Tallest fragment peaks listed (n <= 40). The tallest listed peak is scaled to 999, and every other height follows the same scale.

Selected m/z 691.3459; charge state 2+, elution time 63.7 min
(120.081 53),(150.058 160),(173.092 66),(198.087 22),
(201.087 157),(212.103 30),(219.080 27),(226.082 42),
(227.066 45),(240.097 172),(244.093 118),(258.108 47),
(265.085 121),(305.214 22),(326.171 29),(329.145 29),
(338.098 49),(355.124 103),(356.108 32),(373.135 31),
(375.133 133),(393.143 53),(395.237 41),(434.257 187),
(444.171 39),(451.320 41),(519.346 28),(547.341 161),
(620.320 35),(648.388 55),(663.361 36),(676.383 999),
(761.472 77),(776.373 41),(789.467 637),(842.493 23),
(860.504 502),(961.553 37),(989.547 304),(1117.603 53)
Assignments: y1 +M (150.058), y2 +D (265.085), y3 +Q (393.143), b1 +[TMTpro]-E (434.257), b2 +I (547.341), b3 +E (676.383), b4 +I (789.467), b5 +A (860.504), b6 +E (989.547), b7 +Q (1117.603), y3-H2O (375.133), b5-H2O (842.493), a2 (519.346), a3 (648.388), a4 (761.472), a6 (961.553), internal-AE-CO (173.092), internal-AE (201.087), internal-EQ-H2O (240.097), internal-QD (244.093), internal-EQ (258.108), internal-AEQ (329.145), internal-EQD-H2O (355.124), internal-EQD (373.135), internal-AEQD (444.171), intact tag (305.214)
Leading candidate: [TMTpro]-EIEIAEQDM
Confidence: almost certain
Alternatives: none in contention
Modifications: a TMTpro tag on the N-terminus; Chemical formula: C52[13C]7H97N11[15N]2O22S; Theoretical neutral mass: 1380.6767 Da; Share of listed intensity explained: 89%; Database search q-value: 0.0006; Protein: S-adenosylhomocysteine hydrolase-like protein 1 (Ahcyl1, Q80SW1); Location: 119-127; Organism: Mus musculus; Precursor neutral mass: 1380.677 Da; Termini: one end was not made by the enzyme; Stretches of unproven order: none

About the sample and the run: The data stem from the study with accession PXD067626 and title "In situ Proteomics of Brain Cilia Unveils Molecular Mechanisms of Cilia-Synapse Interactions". Derived from Mus musculus. Digestion was done with trypsin. The technique used to fragment the peptides was HCD.